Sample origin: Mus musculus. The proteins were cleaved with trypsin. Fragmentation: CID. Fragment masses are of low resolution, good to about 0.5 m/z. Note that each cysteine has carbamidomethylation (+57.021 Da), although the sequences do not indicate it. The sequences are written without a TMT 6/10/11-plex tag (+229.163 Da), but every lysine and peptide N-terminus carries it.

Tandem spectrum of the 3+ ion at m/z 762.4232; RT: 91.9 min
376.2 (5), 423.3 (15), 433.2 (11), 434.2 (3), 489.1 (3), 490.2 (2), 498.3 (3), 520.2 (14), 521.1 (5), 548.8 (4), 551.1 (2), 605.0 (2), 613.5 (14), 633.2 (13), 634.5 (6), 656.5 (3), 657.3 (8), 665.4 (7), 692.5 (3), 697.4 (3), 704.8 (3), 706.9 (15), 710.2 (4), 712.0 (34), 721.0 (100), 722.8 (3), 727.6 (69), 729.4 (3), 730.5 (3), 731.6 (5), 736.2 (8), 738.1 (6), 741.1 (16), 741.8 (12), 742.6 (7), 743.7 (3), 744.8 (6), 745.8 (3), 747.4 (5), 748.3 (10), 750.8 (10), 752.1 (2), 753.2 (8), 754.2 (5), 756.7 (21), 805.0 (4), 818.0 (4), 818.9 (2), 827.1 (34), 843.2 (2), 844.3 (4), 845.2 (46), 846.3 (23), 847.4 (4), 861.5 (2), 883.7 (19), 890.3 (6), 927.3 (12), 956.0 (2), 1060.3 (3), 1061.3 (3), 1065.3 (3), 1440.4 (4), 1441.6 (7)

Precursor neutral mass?
2284.248 Da, where the mass equals 3 times (m/z − 1.00728).

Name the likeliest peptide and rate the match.
RFSVYITESQPDLSGK
Posterior probability: 0.99
Alternative assignments: nothing close

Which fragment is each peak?
- 721.0: b_10++
- 845.2: y_6
- 712.0: b_10-H2O++
- 827.1: b_12++
- 846.3: y_6 isotope
- 756.7: parent-H2O+++
- 883.7: b_13++
- 423.3: y_6++
- 613.5: b_8++
- 520.2: y_3
- 633.2: y_4
- 927.3: b_14++
- 433.2: y_2
- 748.3: y_5
- 521.1: y_3 isotope
- 376.2: y_1
- 548.8: b_7++
- 434.2: y_2 isotope
- 498.3: b_6++

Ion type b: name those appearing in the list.
b6, b7, b8, b10, b12, b13 and b14.

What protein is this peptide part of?
Translation initiation factor eIF2B subunit alpha (Eif2b1, Q99LC8), residues 147 to 162.

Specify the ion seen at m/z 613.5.
m/z 613.5, ion b_8++, the first 8 residues (RFSVYITE), charge 2+.

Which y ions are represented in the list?
y1, y2, y3, y4, y5 and y6.